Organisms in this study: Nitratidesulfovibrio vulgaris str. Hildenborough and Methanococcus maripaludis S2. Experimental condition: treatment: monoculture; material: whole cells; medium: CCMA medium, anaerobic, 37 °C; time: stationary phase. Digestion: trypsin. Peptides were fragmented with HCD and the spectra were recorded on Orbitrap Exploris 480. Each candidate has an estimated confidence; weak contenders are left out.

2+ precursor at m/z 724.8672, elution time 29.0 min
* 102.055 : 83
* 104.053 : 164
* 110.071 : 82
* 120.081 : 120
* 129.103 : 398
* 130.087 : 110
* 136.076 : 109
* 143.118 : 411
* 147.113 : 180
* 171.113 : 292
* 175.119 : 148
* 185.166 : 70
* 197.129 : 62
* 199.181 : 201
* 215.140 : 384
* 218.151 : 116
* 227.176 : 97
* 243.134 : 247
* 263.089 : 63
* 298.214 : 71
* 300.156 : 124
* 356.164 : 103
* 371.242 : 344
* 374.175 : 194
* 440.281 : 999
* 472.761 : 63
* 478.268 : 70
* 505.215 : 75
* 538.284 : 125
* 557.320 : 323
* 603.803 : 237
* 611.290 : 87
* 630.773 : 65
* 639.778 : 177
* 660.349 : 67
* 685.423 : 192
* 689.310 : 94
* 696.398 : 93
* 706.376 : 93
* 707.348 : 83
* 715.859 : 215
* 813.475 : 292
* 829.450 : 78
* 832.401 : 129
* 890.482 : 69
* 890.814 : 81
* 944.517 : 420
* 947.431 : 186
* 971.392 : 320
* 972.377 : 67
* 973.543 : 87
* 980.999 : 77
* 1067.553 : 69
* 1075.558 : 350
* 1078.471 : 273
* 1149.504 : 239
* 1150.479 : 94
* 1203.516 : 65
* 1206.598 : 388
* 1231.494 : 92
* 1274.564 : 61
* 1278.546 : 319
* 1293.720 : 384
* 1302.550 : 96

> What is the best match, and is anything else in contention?
- EIMMMQKWPVR (99%)

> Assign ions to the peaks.
102.055 a1 | 104.053 imm(M) | 175.119 y1 | 197.129 int. PV | 215.140 a2 | 243.134 b2 | 263.089 int. MM | 356.164 b3-H2O | 371.242 y3 | 374.175 b3 | 472.761 y7++ | 505.215 b4 | 538.284 y8++ | 557.320 y4 | 603.803 y9++ | 660.349 y10++ | 685.423 y5 | 715.859 prec-H2O++ | 813.475 y6 | 944.517 y7 | 1075.558 y8 | 1206.598 y9